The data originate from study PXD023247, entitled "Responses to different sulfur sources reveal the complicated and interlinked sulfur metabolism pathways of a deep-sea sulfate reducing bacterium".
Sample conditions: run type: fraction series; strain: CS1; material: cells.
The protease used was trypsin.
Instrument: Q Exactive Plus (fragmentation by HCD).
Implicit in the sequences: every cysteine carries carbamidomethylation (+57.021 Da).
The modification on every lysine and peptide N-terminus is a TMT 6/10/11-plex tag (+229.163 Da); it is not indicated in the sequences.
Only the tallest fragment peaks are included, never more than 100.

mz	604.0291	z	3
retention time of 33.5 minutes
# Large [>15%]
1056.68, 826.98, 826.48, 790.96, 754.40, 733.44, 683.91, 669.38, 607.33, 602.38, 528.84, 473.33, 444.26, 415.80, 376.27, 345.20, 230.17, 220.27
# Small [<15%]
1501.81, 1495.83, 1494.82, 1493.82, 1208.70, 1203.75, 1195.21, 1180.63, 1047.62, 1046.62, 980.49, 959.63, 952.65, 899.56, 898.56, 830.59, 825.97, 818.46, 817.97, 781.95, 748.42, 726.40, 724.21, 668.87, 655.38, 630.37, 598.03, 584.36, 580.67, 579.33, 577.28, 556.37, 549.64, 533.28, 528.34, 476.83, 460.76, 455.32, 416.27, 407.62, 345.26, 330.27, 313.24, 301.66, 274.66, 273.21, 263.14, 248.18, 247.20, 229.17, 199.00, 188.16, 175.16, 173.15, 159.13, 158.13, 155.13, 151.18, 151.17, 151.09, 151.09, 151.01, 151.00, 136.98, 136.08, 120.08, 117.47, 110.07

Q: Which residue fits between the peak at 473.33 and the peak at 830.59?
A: Peak-to-peak difference 357.26; matches lysine (K) with a TMT 6/10/11-plex tag, residue mass 357.26.

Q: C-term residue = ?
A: It is lysine (K).

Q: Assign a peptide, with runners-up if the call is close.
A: DVYFPEKPK
Estimated confidence: 0.99

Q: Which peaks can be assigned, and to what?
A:
473.33  y2
230.17  intact tag
528.84  y5++
345.20  b1
415.80  y3++
754.40  b4
669.38  b7++
607.33  b3
444.26  b2
733.44  y8++
376.27  y1
683.91  y7++
1056.68  y5
602.38  y6++
980.49  b6
120.08  immonium F
416.27  a2
136.08  immonium Y
726.40  a4
455.32  y2-H2O
584.36  internal PEK
579.33  a3
598.03  p-H2O+++
959.63  y4
1203.75  y6
830.59  y3
263.14  internal VY

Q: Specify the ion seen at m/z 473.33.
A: m/z 473.33 corresponds to y2, i.e. the last 2 residues (PK), charge 1+.